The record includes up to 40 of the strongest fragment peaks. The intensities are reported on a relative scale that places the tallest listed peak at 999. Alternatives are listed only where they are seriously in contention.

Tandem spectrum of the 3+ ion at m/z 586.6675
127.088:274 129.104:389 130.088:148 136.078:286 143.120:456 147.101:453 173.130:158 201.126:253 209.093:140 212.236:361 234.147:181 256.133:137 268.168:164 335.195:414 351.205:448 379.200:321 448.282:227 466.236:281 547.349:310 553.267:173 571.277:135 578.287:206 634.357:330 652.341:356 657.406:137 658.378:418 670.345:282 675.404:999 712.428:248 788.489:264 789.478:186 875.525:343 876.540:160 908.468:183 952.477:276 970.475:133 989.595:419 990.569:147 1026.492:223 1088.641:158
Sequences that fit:
- EPAVSSVVNSIQVLTSK - firm, 99%
Elemental formula: C76H132N20O27 | Calculated mass: 1756.9571 Da | Precursor error: +13.4 ppm | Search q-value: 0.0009 | Precursor neutral mass: 1756.981 Da | Cleavage: one end was not made by the enzyme
Interpreted peaks:
129.104 → y1-H2O
130.088 → y1-NH3
173.130 → internal-SI-CO
201.126 → internal-SI
209.093 → b2-H2O
234.147 → y2
268.168 → internal-PAV
335.195 → y3
379.200 → b4-H2O
448.282 → y4
466.236 → b5-H2O
547.349 → y5
553.267 → b6-H2O
571.277 → b6
652.341 → b7-H2O
657.406 → y6-H2O
658.378 → y6-NH3
670.345 → b7
675.404 → y6
788.489 → y7
875.525 → y8
952.477 → b10-H2O
970.475 → b10
1088.641 → y10

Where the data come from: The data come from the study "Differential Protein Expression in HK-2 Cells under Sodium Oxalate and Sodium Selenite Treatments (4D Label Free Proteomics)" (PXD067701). The sample derives from Homo sapiens. Urea lysis, FASP trypsin digestion; nanoLC (EASY nLC 1200, 30 cm C18, 150 min gradient) on Q Exactive HF-X, data-dependent acquisition, HCD top 60. Experimental condition: strain: HK-2; material: cells. Digestion enzyme: trypsin. Precursors were fragmented using HCD.